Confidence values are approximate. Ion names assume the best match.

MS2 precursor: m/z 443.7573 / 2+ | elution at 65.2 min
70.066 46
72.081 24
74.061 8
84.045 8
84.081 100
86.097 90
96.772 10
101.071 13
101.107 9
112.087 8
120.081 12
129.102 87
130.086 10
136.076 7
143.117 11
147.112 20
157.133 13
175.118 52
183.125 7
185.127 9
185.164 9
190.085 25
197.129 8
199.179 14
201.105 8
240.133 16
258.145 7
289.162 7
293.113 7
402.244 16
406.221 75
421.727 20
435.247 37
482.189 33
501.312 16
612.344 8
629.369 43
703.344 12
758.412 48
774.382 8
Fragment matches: 72.08 -> V immonium, 84.05 -> E-H2O immonium, 84.08 -> K-NH3 immonium, 86.10 -> L/I immonium, 101.07 -> Q immonium, 101.11 -> a1, 112.09 -> R-NH3 immonium, 175.12 -> y1, 240.13 -> b2-H2O, 258.15 -> b2, 289.16 -> y2, 402.24 -> y3, 435.25 -> precursor-NH3++, 501.31 -> y4, 612.34 -> y5-NH3, 629.37 -> y5, 758.41 -> y6
ID: KEQVLNR (almost certain)
Chemical formula: C37H67N13O12 | Precursor mass error: -3.6 ppm | Explained intensity: 52% | Bonds covered: 6 of 6 | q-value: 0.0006 | Neutral mass: 885.500 Da | Termini: one end was not made by the enzyme

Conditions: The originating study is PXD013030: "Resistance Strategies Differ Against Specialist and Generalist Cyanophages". The sample: organism: Synechococcus; treatment: cyanophage infection. The proteins underwent trypsin digestion. Spectra from Q Exactive, fragmentation method HCD.